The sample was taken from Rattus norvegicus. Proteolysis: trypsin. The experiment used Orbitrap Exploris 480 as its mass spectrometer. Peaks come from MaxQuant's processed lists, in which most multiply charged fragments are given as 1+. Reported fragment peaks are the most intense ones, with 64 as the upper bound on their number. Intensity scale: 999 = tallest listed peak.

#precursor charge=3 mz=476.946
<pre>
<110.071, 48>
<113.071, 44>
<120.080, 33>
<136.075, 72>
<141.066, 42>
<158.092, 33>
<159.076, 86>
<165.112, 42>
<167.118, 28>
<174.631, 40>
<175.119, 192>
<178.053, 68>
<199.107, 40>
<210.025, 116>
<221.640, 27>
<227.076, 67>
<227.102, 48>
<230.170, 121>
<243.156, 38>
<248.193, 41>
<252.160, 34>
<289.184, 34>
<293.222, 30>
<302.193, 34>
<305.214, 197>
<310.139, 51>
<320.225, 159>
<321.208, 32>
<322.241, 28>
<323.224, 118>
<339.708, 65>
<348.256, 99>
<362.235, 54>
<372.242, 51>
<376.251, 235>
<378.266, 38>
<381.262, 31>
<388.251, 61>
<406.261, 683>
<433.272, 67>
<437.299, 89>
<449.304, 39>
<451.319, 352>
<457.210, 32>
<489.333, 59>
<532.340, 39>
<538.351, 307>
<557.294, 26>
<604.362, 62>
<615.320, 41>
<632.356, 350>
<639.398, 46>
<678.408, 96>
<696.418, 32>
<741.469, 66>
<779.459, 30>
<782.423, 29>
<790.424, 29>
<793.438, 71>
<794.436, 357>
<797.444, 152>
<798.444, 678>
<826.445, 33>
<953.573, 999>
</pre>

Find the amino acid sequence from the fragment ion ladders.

Neutral mass 1427.816 Da (precursor m/z 476.946, 3+).

y ladder as read from the C-terminus, with water plus a proton (19.018) as the base:
y1 451.319: +432.301 = K(+304.21)
y2 538.351: +87.032 = S
y3 639.398: +101.047 = T
y4 696.418: +57.020 = G
Step from the final y ion to the whole peptide (MH+): 732.41 = a gap (residues unknown)

b ions: N-terminus first, starting mass one proton (1.007):
b1 406.261: +405.254 = T with the terminal +304.21
b3 632.356: +226.095 = a gap consistent with E + P
b5 790.424: +158.068 = a gap consistent with A + S, or G + T
From the end of the b ladder to the whole peptide (MH+, less water): 620.39 = a gap (residues unknown)

The complement of y 696.418 lies 101.06 from b 632.356: T

So far the sequence reads [TMTpro]-T<226.095>TGTSK[TMTpro], with masses in place of the unread parts.

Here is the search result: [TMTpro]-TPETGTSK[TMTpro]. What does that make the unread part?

226.095 = PE (calculated 226.095)
Total: 1427.812 Da calculated, 1427.816 Da from the precursor.

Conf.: 99%
Annotation: 406.261 (b1), 451.319 (y1), 632.356 (b3), 538.351 (y2), 305.214 (cleaved tag), 678.408 (y4-H2O), 339.708 (y4-H2O(2+)), 604.362 (a3), 639.398 (y3), 378.266 (a1), 696.418 (y4), 779.459 (y5-H2O), 790.424 (b5)